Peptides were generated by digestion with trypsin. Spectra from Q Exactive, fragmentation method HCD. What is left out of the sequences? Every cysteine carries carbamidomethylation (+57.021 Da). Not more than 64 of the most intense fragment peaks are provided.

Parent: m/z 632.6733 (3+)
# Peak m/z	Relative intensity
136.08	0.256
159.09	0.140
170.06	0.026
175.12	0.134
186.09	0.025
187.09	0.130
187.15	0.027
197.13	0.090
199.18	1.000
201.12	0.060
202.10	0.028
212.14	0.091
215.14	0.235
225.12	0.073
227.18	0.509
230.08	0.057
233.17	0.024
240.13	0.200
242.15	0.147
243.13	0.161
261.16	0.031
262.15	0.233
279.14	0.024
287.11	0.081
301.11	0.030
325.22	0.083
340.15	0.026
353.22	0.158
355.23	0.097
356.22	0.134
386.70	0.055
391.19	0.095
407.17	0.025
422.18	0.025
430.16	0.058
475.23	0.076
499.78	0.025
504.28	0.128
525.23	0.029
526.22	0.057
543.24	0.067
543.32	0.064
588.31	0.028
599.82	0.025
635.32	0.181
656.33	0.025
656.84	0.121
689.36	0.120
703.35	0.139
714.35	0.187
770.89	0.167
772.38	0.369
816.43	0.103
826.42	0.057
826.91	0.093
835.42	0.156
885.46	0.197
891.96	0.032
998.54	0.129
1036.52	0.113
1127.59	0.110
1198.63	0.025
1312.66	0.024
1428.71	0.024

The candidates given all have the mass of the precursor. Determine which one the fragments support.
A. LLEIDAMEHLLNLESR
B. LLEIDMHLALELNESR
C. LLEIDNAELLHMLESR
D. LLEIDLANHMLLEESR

Option C.

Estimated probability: 0.99
Peak assignments: 175.12 y(1) | 186.09 int. NA | 199.18 a(2) | 215.14 int. LE-CO | 225.12 int. LE-H2O | 227.18 b(2) | 230.08 int. DN | 243.13 int. LE | 262.15 y(2) | 301.11 int. DNA | 356.22 b(3) | 386.70 y(6)++ | 391.19 y(3) | 430.16 int. DNAE | 499.78 y(8)++ | 504.28 y(4) | 599.82 y(10)++ | 635.32 y(5) | 656.84 y(11)++ | 714.35 y(12)++ | 770.89 y(13)++ | 772.38 y(6) | 826.42 y(14)-H2O++ | 826.91 y(14)-NH3++ | 835.42 y(14)++ | 885.46 y(7) | 891.96 y(15)++ | 998.54 y(8) | 1127.59 y(9) | 1198.63 y(10) | 1312.66 y(11)